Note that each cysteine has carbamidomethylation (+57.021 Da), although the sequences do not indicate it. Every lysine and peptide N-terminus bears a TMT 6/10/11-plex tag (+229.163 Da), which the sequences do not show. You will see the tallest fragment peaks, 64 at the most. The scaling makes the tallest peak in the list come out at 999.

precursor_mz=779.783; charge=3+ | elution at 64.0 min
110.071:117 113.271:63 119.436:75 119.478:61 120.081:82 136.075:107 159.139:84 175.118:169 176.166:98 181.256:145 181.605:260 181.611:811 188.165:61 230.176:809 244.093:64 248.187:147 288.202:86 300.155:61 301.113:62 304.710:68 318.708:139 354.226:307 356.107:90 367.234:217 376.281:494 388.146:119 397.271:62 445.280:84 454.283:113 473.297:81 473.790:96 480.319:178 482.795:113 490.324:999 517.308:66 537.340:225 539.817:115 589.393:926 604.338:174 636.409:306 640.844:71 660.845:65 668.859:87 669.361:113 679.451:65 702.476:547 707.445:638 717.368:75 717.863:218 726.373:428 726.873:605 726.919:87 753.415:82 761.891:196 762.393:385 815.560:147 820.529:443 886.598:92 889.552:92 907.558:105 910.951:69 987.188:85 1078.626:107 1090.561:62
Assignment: HIGVAISGNEEDALLVNK
Probability: 0.99
Not ruled out: none close
PTMs: only the fixed ones
Chemical formula: C97[13C]8H175N25[15N]2O32
Theoretical neutral mass: 2336.3106 Da
Bond coverage: 17 of 17
From protein: Universal stress protein D (uspD, P67090)
Protein's organism: Escherichia coli
Neutral mass: 2336.327 Da
Explained peaks:
- H immonium, 110.07
- int. NE, 244.09
- int. DAL, 300.16
- b4²⁺, 318.71
- b5²⁺, 354.23
- b1, 367.23
- y1, 376.28
- int. SGNE, 388.15
- b7-H2O²⁺, 445.28
- b7²⁺, 454.28
- y2-NH3, 473.30
- b8-H2O²⁺, 473.79
- b2, 480.32
- b8²⁺, 482.80
- y2, 490.32
- b3, 537.34
- b9²⁺, 539.82
- y3, 589.39
- b10²⁺, 604.34
- b4, 636.41
- b11²⁺, 668.86
- b11²⁺ M+1, 669.36
- a5, 679.45
- y4, 702.48
- b5, 707.45
- b12-H2O²⁺, 717.37
- b12-NH3²⁺, 717.86
- b12²⁺, 726.37
- b12²⁺ M+1, 726.87
- b13²⁺, 761.89
- y5, 815.56
- b6, 820.53
- y6, 886.60
- b7-H2O, 889.55
- b7, 907.56
- b9, 1078.63

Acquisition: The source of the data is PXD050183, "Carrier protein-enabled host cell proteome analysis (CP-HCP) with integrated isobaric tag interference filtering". In terms of species, the sample is from Escherichia coli. Sample conditions: strain: DH5-alpha; material: cell lysate digest; medium: LB broth. Protein cleavage by trypsin. Instrument and fragmentation method: Orbitrap Fusion, HCD.